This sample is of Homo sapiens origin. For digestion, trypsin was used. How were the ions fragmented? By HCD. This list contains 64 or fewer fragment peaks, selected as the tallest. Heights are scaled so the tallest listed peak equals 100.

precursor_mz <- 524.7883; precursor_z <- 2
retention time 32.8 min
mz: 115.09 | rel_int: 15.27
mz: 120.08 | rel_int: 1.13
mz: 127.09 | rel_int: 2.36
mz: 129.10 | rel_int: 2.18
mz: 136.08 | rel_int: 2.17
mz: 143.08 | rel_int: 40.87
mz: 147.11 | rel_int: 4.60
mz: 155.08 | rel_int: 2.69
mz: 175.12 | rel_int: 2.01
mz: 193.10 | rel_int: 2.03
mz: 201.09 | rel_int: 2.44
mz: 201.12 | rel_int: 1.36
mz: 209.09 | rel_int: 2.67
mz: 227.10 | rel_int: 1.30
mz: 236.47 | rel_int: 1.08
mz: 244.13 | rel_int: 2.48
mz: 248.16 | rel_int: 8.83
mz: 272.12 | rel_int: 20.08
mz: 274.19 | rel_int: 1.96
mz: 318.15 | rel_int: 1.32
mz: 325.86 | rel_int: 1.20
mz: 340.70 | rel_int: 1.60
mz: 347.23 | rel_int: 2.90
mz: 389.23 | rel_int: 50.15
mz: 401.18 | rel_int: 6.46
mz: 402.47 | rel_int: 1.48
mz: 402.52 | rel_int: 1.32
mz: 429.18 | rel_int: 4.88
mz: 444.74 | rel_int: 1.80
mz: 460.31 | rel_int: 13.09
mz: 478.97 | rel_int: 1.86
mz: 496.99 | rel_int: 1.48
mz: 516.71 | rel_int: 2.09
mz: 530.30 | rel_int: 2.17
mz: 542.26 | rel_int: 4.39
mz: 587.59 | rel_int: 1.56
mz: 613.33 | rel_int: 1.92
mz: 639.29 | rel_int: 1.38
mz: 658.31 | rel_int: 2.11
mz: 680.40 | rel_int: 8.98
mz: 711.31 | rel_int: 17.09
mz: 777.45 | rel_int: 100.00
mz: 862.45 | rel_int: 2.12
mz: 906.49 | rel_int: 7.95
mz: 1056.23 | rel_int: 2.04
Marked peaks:
- 147.11: y1
- 248.16: y2
- 347.23: y3
- 460.31: y4
- 680.40: y6
- 340.70: y6^2
- 777.45: y7
- 389.23: y7^2
- 906.49: y8
- 143.08: b2
- 272.12: b3
- 129.10: y1-H2O
- 444.74: y8-H2O^2
- 115.09: a2
- 244.13: a3
- 127.09: PG-CO internal
- 155.08: PG internal
- 201.09: AE internal
- 201.12: VT internal
- 209.09: EP-H2O internal
- 227.10: EP internal
- 318.15: PGY internal
- 530.30: PGYLV internal
- 136.08: immonium Y
Candidates, best first:
#1 AAEPGYLVTK, probability 75%
#2 AAQ[+0.9840]PGYLVTK, probability 10%
The fragments do not clearly separate these candidates.
Measured neutral mass: 1047.562 Da